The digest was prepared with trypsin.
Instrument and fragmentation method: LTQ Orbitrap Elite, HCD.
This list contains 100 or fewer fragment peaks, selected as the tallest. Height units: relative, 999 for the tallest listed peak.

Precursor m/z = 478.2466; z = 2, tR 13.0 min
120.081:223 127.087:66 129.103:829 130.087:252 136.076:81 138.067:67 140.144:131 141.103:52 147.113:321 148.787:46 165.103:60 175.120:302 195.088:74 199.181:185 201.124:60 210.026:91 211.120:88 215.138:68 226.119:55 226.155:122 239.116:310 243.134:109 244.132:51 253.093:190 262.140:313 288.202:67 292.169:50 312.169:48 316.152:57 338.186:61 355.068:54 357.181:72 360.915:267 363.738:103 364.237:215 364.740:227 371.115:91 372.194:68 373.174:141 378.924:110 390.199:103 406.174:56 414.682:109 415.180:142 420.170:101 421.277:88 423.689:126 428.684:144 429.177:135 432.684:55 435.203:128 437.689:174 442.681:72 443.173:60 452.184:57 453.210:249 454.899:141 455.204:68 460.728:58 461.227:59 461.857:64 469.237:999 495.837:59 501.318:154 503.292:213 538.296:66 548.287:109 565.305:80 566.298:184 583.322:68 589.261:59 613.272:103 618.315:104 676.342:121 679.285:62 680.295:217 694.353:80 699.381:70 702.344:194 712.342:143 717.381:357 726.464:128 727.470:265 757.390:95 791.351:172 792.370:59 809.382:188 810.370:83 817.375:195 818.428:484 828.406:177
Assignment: HTVDIQDK
ID confidence: 99%
Competing matches: -
Modified residues: none
Elemental formula: C40H66N12O15
Calculated mass: 954.4771 Da
Explained intensity: 44%
Bonds covered: 7 of 7
Peptide ends: one end was not made by the enzyme
Interpreted peaks:
m/z 469.24: parent-H2O^2
m/z 129.10: y1-H2O
m/z 818.43: y7
m/z 717.38: y6
m/z 147.11: y1
m/z 262.14: y2
m/z 239.12: b2
m/z 130.09: y1-NH3
m/z 453.21: b4
m/z 503.29: y4
m/z 809.38: b7
m/z 566.30: b5
m/z 373.17: y3-NH3
m/z 435.20: b4-H2O
m/z 676.34: b6-H2O
m/z 548.29: b5-H2O
m/z 618.32: y5
m/z 390.20: y3
m/z 211.12: a2
m/z 694.35: b6
m/z 357.18: int(DIQ)
m/z 372.19: y3-H2O
m/z 338.19: b3
m/z 316.15: int(TVD)
m/z 244.13: y2-H2O